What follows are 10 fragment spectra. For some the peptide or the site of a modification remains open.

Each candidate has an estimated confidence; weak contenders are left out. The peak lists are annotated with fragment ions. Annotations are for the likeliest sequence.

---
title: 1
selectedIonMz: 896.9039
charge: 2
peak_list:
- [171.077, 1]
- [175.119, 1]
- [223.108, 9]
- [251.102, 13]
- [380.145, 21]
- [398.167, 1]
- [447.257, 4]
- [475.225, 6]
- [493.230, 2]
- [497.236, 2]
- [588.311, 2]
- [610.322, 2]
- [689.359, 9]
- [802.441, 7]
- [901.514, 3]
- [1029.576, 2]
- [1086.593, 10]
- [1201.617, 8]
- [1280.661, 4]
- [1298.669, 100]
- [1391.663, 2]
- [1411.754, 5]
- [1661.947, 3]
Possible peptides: unassigned
Neutral mass: 1791.793 Da

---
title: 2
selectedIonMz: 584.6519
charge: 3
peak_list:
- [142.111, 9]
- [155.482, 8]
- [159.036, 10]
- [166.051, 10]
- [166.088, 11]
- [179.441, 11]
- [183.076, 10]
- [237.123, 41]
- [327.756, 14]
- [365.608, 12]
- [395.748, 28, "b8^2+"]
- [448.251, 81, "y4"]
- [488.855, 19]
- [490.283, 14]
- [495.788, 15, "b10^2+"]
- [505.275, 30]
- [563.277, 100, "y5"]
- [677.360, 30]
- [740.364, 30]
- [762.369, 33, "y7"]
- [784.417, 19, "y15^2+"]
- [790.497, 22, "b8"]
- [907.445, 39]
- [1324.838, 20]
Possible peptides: {"IAHAK[Dimethyl]AVAAEAQDTATR": "very low, 35%"}
Neutral mass: 1750.934 Da

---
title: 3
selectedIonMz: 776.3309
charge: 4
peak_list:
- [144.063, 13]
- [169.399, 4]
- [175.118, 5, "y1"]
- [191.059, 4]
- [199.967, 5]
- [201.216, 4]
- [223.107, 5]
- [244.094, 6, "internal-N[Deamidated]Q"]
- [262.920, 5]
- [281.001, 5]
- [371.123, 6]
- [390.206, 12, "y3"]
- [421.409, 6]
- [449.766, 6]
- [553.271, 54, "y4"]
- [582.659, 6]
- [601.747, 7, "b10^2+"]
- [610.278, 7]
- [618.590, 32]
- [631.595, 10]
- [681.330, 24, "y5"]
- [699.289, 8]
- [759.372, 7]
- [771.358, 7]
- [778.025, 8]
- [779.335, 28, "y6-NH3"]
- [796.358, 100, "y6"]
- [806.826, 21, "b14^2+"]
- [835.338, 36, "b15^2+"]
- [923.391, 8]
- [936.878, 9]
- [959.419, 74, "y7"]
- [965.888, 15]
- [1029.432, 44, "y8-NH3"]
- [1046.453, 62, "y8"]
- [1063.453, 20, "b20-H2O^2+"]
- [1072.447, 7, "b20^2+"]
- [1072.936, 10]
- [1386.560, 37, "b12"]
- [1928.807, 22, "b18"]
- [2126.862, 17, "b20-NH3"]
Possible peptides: {"C[Carbamidomethyl]DNC[Carbamidomethyl]RRPGGEPSPEGTTGQSYN[Deamidated]QYSQR": "fairly high, 90%"}
Matched intensity: 75%
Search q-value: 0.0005
Neutral mass: 3101.294 Da

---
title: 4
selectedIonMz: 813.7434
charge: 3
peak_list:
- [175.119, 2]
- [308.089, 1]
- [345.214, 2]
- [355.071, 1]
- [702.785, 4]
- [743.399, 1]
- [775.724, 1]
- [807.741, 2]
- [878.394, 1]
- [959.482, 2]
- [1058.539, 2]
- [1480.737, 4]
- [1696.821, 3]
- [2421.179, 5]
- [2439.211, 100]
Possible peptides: unknown
Neutral mass: 2438.208 Da

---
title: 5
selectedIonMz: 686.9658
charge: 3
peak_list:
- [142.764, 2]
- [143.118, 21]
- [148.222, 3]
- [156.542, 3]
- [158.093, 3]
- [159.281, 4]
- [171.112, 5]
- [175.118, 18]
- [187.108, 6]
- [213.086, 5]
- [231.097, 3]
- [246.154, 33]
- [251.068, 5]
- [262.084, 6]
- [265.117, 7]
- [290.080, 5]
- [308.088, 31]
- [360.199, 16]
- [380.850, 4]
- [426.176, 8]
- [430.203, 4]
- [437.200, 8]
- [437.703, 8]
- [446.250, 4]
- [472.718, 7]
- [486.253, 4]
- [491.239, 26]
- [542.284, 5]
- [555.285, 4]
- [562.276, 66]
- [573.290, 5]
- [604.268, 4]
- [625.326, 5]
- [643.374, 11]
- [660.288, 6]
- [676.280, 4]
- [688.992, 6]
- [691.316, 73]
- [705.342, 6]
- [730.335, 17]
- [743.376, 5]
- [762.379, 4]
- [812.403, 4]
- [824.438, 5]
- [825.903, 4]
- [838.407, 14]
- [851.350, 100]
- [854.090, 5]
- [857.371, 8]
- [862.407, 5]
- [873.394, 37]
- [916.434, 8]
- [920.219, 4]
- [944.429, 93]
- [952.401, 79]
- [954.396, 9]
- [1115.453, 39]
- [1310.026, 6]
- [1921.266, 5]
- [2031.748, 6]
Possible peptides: unknown
Neutral mass: 2057.876 Da

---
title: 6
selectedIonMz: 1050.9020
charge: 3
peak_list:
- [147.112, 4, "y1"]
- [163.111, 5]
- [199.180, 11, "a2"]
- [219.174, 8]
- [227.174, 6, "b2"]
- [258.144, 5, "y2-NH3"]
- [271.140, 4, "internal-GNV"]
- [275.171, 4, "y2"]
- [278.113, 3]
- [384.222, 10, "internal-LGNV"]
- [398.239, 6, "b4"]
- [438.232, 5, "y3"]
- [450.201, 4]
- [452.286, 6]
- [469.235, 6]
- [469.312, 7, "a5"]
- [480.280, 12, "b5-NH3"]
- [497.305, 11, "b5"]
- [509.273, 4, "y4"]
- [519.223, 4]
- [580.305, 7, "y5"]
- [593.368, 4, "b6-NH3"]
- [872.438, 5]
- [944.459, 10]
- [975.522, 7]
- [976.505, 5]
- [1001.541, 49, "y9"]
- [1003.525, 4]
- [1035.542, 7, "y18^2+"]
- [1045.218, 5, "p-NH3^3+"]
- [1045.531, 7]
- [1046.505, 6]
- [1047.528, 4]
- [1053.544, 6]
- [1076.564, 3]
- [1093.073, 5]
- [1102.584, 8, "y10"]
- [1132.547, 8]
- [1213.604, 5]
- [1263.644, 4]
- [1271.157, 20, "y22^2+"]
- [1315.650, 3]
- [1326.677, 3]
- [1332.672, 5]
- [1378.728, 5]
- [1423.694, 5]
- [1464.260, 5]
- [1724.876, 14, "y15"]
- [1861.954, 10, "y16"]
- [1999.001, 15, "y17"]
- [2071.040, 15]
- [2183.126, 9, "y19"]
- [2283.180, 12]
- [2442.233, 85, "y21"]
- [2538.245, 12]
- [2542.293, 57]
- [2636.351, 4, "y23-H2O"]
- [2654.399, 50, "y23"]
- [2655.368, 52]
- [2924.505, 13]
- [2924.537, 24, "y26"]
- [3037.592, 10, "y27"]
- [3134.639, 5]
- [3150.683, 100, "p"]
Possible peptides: {"LLGNVLVC[Carbamidomethyl]VLAHHFGK[Methyl]EFTPPVQAAYQK": "medium, 65%", "LLGNVLVC[Carbamidomethyl]VLAHHFGKE[Methyl]FTPPVQAAYQK": "very low, 20%"}
Localization is not certain.
Neutral mass: 3149.684 Da

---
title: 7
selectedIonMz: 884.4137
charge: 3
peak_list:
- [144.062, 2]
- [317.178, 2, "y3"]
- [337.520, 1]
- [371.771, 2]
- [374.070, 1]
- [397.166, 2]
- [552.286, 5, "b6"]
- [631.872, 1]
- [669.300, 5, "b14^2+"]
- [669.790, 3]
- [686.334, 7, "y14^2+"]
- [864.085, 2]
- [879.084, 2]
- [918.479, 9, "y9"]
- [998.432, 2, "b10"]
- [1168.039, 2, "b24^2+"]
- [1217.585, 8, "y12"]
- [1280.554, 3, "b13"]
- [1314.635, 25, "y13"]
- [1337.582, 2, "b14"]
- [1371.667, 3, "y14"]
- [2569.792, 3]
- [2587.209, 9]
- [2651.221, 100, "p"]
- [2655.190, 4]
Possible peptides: {"RGPP[Oxidation]GAP[Oxidation]GEM[Oxidation]GPQGPP[Oxidation]GEP[Oxidation]GFRGAP[Oxidation]GK": "very low, 35%"}
Neutral mass: 2650.219 Da

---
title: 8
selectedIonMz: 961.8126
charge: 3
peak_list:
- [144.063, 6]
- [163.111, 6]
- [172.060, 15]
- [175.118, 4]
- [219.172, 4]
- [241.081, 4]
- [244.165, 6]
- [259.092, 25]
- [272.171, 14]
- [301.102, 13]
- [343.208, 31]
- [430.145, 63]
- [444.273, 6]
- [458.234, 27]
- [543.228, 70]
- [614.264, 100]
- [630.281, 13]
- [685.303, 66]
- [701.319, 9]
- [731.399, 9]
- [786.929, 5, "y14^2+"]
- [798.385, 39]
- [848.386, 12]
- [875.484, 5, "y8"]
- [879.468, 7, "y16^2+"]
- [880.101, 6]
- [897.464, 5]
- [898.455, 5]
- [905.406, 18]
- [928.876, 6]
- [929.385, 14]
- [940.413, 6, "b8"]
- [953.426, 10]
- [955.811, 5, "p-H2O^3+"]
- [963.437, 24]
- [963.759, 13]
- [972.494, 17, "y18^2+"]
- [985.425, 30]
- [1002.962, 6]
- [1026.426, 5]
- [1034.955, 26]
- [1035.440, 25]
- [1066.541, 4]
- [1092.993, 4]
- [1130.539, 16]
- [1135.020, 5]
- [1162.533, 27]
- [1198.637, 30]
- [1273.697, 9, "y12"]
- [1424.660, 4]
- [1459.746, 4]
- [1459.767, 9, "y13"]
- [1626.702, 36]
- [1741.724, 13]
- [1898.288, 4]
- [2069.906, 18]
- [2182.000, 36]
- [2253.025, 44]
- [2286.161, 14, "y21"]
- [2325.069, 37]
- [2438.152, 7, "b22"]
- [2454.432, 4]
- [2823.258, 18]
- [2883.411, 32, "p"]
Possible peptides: {"VFSIC[Trioxidation]RGEGEGQIWGLVEKETAIEGK": "very low, 35%"}
Neutral mass: 2882.416 Da

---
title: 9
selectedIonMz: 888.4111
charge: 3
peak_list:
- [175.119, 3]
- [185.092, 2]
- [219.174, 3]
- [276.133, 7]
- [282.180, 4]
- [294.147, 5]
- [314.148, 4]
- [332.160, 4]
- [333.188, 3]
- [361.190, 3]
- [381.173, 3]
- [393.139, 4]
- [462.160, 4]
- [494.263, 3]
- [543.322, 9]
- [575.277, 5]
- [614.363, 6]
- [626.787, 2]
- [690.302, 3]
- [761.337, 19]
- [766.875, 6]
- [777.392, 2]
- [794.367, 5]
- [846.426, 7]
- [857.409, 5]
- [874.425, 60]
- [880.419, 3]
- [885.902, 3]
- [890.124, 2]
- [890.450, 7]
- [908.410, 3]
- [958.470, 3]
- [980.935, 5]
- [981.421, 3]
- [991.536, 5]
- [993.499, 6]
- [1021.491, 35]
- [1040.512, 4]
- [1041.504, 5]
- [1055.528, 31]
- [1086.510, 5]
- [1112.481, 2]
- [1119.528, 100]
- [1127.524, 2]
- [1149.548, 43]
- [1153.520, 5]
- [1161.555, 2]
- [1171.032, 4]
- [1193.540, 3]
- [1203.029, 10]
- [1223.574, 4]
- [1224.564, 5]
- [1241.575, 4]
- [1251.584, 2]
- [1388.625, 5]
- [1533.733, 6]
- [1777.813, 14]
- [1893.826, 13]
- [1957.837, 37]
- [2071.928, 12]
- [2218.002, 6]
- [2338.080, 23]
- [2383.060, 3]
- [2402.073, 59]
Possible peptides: no confident match
Neutral mass: 2662.211 Da

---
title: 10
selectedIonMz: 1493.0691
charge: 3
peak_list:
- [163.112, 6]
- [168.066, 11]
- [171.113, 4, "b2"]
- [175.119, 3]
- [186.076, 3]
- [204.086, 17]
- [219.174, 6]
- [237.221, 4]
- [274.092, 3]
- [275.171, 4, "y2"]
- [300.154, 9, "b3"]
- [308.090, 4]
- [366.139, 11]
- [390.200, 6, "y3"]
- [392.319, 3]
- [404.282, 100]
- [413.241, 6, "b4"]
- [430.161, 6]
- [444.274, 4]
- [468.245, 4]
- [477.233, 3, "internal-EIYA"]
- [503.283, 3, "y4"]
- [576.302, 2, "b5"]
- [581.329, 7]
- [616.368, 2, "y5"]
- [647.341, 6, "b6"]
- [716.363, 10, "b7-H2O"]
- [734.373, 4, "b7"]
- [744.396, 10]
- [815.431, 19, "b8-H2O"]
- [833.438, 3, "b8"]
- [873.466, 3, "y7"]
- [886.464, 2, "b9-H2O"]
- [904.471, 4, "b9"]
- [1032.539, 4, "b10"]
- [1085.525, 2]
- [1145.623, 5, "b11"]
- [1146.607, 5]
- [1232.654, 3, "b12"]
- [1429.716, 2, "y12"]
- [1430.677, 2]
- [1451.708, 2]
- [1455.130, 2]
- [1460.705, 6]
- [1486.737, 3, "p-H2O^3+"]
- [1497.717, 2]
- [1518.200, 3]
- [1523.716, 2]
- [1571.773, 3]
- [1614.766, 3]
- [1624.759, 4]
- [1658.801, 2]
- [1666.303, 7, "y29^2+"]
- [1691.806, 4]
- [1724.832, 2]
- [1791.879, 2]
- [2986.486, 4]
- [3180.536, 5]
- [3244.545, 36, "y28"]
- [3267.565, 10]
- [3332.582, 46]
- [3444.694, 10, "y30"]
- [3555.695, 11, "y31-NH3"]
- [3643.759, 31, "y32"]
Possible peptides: {"AVEIYASVAQLSPLDSETLENEANNIKM[Oxidation]EAENLEQLIDQK isolated at M+1": "medium, 80%"}
Neutral mass: 4476.185 Da (M+1 peak)

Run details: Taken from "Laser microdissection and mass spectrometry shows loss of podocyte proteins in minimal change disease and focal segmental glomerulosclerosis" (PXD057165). Sample source (organism): Homo sapiens. Protease for the digest: trypsin. These spectra were measured on Q Exactive.